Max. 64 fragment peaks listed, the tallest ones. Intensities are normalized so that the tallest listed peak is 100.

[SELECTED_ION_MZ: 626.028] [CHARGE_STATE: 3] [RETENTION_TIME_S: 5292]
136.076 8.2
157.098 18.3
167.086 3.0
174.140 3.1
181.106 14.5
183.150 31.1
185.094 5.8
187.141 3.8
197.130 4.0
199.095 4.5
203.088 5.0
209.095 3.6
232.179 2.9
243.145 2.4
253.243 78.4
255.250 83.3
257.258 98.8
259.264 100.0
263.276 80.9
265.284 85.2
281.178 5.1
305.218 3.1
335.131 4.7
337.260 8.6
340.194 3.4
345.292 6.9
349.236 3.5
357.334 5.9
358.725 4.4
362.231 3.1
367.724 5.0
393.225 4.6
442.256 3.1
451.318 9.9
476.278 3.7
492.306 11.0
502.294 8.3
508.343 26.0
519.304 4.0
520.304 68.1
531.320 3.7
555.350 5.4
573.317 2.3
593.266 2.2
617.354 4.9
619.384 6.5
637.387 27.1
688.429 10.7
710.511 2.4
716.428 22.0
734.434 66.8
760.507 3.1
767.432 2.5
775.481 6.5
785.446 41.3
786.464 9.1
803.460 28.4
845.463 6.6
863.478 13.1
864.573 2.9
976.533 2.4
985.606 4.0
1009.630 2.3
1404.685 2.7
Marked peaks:
b1: 362.23
y4++: 367.72
y1: 451.32
a3: 492.31
b3-H2O: 502.29
y2: 508.34
b3: 520.30
b4: 617.35
y3-H2O: 619.38
y3: 637.39
a5: 688.43
b5: 716.43
y4: 734.43
b6-H2O: 785.45
b6: 803.46
y5-H2O: 845.46
y5: 863.48
Peptide: [TMTpro]-GGTPVSPIEPEGK[TMTpro]
Confidence: near certain
Calculated mass: 1875.0599 Da | Explained intensity: 32% | Backbone bonds with an ion: 10 of 12 | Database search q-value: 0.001 | Measured neutral mass: 1875.062 Da | Peptide ends: one end was not made by the enzyme | Residues whose order the peaks leave open: G2-T3, P7-I8

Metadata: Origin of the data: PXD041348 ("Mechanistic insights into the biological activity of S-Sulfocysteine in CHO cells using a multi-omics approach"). The origin of the sample is Cricetulus griseus. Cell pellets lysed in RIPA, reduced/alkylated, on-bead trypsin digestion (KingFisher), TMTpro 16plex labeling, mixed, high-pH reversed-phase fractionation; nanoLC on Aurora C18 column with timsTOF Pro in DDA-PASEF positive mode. The sample: run type: fraction series; strain: CHO-K1 GS; material: cells; extract: tryptic peptides, high pH reversed-phase fraction; fraction: fraction 2. Proteins were cut into peptides with trypsin. The instrument used was timsTOF Pro.